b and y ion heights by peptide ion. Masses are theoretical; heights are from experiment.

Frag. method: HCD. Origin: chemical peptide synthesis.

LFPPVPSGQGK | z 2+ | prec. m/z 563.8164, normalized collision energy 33
• 147.113:3 "y1"
• 204.134:2 "y2"
• 261.160:4 "b2"
• 287.153:3 "y6(2+)"
• 385.214:6 "y8(2+)"
• 433.740:100 "y9(2+)"
• 573.299:32 "y6"
• 672.367:4 "y7"
• 769.420:19 "y8"
• 866.473:17 "y9"

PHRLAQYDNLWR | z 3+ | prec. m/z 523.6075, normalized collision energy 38
• 175.119:53 "y1"
• 196.114:13 "b3(2+)"
• 235.119:23 "b2"
• 252.656:3 "b4(2+)"
• 288.174:22 "b5(2+)"
• 352.204:21 "b6(2+)"
• 361.198:35 "y2"
• 391.220:15 "b3"
• 474.282:16 "y3"
• 491.249:9 "b8(2+)"
• 504.304:4 "b4"
• 548.270:7 "b9(2+)"
• 575.341:22 "b5"
• 588.325:76 "y4"
• 667.852:34 "y10(2+)"
• 703.352:50 "y5"
• 736.381:100 "y11(2+)"
• 866.416:41 "y6"
• 981.490:8 "b8"
• 994.474:4 "y7"
• 1065.511:8 "y8"
• 1095.533:3 "b9"
• 1178.595:15 "y9"

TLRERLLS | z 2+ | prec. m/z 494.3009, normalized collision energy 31
• 106.050:18 "y1"
• 215.139:21 "b2"
• 219.134:24 "y2"
• 328.696:72 "b5(2+)"
• 371.240:37 "b3"
• 385.238:32 "b6(2+)"
• 387.235:13 "y6(2+)"
• 441.780:100 "b7(2+)"
• 443.777:18 "y7(2+)"
• 488.319:21 "y4"
• 500.283:9 "b4"
• 617.362:42 "y5"

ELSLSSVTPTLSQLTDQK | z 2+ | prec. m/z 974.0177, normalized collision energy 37
• 147.113:13 "y1"
• 243.134:49 "b2"
• 275.171:29 "y2"
• 330.166:50 "b3"
• 390.198:21 "y3"
• 443.250:9 "b4"
• 491.246:51 "y4"
• 530.282:6 "b5"
• 565.806:2 "y10(2+)"
• 604.330:51 "y5"
• 617.314:5 "b6"
• 716.383:5 "b7"
• 732.389:15 "y6"
• 819.421:56 "y7"
• 914.483:6 "b9"
• 932.505:20 "y8"
• 1015.531:3 "b10"
• 1033.552:12 "y9"
• 1130.605:100 "y10"
• 1231.653:50 "y11"
• 1330.721:10 "y12"
• 1417.753:12 "y13"
• 1504.785:10 "y14"

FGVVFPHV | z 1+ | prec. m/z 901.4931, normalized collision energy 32
• 205.097:5 "b2"
• 255.145:41 "y2"
• 304.166:19 "b3"
• 352.198:100 "y3"
• 403.234:9 "b4"
• 499.266:14 "y4"
• 550.302:2 "b5"
• 598.335:4 "y5"
• 647.355:2 "b6"
• 784.414:5 "b7"